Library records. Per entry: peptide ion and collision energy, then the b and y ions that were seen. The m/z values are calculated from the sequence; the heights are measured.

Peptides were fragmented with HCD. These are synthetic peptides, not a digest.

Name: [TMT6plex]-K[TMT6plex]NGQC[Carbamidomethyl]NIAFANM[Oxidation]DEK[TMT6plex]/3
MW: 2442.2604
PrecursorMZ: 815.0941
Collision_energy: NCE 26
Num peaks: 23
376.276 7 y1
505.318 20 y2
523.794 8 b5++
550.268 9 y7++
580.816 29 b6++
585.787 5 y8++
620.345 17 y3
637.358 77 b7++
672.877 100 b8++
746.411 75 b9++
767.381 8 y4
781.929 63 b10++
838.951 30 b11++
881.424 32 y5
886.551 6 b4
952.461 31 y6
969.982 21 b13++
1034.503 11 b14++
1099.529 36 y7
1160.625 8 b6
1170.566 33 y8
1273.709 7 b7
1344.746 10 b8

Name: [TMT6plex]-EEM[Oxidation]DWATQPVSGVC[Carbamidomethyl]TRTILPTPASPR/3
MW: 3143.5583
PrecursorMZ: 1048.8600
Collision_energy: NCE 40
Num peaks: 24
175.119 63 y1
272.172 43 y2
359.213 100 b1
488.255 78 b2
527.294 49 y5
604.859 12 y11++
628.341 10 y6
635.291 10 b3
655.383 8 y12++
725.394 80 y7
750.318 43 b4
813.443 22 y15++
838.478 41 y8
856.959 12 y16++
936.397 18 b5
951.562 31 y9
955.020 49 y18++
1007.434 14 b6
1019.049 22 y19++
1052.610 41 y10
1069.573 18 y20++
1105.092 29 y21++
1198.131 90 y22++
1255.645 22 y23++

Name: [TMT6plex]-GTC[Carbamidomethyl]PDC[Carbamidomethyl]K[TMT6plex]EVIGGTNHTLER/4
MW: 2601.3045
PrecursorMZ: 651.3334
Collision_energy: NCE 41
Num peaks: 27
175.119 37 y1
287.192 7 b1
304.162 6 y2
328.180 9 y5++
385.201 4 y6++
388.239 20 b2
417.246 20 y3
435.725 3 y7++
464.236 3 y8++
492.746 6 y9++
518.293 56 y4
548.270 76 b3
639.323 33 b7++
655.352 19 y5
703.844 100 b8++
753.378 38 b9++
760.350 39 b5
769.395 10 y6
809.920 11 b10++
838.431 7 b11++
866.942 9 b12++
921.988 3 y14++
927.464 7 y8
974.487 10 b14++
984.486 38 y9
1097.570 17 y10
1196.638 3 y11

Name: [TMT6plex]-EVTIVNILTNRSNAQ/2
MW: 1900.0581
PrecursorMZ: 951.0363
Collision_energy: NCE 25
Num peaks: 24
147.076 15 y1
218.114 7 y2
359.213 100 b1
458.281 89 b2
559.329 70 b3
575.290 13 y5
672.413 84 b4
689.333 17 y6
741.946 30 b11++
771.481 76 b5
785.462 19 b12++
790.380 37 y7
842.483 37 b13++
878.002 97 b14++
885.524 41 b6
903.464 56 y8
998.608 60 b7
1016.548 15 y9
1111.692 19 b8
1130.591 53 y10
1229.660 60 y11
1342.744 14 y12
1443.791 30 y13
1542.860 21 y14

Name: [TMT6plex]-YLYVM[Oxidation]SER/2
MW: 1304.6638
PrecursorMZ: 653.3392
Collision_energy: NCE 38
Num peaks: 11
175.119 100 y1
304.162 18 y2
391.194 21 y3
393.234 76 b1
506.318 76 b2
669.381 92 b3
768.449 53 b4
800.361 2 y6
913.445 2 y7
915.485 3 b5
1131.559 2 b7

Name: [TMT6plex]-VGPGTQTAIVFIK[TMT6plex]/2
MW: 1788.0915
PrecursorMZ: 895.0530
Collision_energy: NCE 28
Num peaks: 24
329.239 57 b1
376.276 100 y1
386.260 29 b2
489.360 34 y2
540.334 6 b4
636.428 47 y3
641.382 13 b5
702.427 5 y11++
730.937 7 y12++
735.497 35 y4
769.441 14 b6
848.581 16 y5
870.488 14 b7
919.618 14 y6
941.525 28 b8
1020.665 19 y7
1054.609 32 b9
1148.724 9 y8
1153.678 34 b10
1300.746 24 b11
1306.793 5 y10
1403.846 12 y11
1413.830 19 b12
1460.867 35 y12

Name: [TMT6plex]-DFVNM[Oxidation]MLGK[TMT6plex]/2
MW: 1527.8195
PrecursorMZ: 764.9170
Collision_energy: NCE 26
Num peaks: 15
345.197 100 b1
376.276 41 y1
433.297 100 y2
492.266 52 b2
546.381 48 y3
591.334 89 b3
677.422 44 y4
705.377 44 b4
824.457 15 y5
852.412 22 b5
938.500 67 y6
983.453 33 b6
1037.568 19 y7
1096.537 44 b7
1184.637 44 y8

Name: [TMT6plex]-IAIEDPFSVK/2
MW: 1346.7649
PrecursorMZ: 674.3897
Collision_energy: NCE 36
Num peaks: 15
147.113 14 y1
246.181 9 y2
333.213 14 y3
343.254 11 b1
414.291 12 b2
480.282 3 y4
527.375 13 b3
577.334 34 y5
656.418 14 b4
692.361 1 y6
771.445 100 b5
868.498 4 b6
1005.525 2 y9
1015.566 6 b7
1102.598 6 b8